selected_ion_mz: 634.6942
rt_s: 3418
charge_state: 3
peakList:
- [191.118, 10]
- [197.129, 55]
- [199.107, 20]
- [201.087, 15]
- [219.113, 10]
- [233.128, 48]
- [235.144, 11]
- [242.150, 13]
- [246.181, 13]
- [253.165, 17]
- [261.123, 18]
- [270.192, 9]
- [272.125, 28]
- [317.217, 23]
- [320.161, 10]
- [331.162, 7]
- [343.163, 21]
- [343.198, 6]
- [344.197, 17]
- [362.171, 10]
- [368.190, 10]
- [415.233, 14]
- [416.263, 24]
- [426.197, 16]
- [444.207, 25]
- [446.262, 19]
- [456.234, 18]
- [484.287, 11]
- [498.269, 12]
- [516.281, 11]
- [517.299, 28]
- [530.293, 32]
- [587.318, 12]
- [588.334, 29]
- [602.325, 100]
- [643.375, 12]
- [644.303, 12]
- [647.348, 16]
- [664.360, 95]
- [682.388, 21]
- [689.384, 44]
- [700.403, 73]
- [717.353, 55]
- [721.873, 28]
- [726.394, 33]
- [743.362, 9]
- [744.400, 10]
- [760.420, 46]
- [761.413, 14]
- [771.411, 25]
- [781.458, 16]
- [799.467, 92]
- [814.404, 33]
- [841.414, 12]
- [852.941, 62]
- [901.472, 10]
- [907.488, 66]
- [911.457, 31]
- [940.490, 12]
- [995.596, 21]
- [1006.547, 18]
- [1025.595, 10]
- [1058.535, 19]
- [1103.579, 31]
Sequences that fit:
* KAGTTALGVPVFATAAEAVK (confidence 99%)
Chemical formula: C86H144N22O26
Calculated mass: 1901.0622 Da
Precursor mass error: -0.8 ppm
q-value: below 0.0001
Measured neutral mass: 1901.061 Da
Order taken from the database: K1-A6, V19-K20
Fragment annotation:
- 246.18: y2
- 317.22: y3
- 446.26: y4
- 517.30: y5
- 588.33: y6
- 689.38: y7
- 760.42: y8
- 907.49: y9
- 1006.55: y10
- 530.29: b6
- 643.38: b7
- 700.40: b8
- 799.47: b9
- 995.60: b11
- 682.39: b8-H2O
- 781.46: b9-H2O
- 242.15: internal ALG
- 272.13: internal AAE
- 320.16: internal FAT
- 331.16: internal AGTT
- 343.16: internal AAEA
- 343.20: internal TALG
- 344.20: internal PVF
- 415.23: internal PVFA
- 516.28: internal PVFAT
- 587.32: internal PVFATA

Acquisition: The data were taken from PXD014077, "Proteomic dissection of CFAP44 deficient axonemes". The biological source of the sample is Leishmania mexicana MHOM/GT/2001/U1103. The study asks how loss of the axonemal protein CFAP44 changes the protein composition of the Leishmania mexicana flagellar axoneme. Flagellar skeletons were purified from CFAP44 knockout promastigotes and the parental Cas9 T7 line and compared by label-free quantitative proteomics. The digesting enzyme was trypsin. Precursors were fragmented using HCD; instrument: Q Exactive.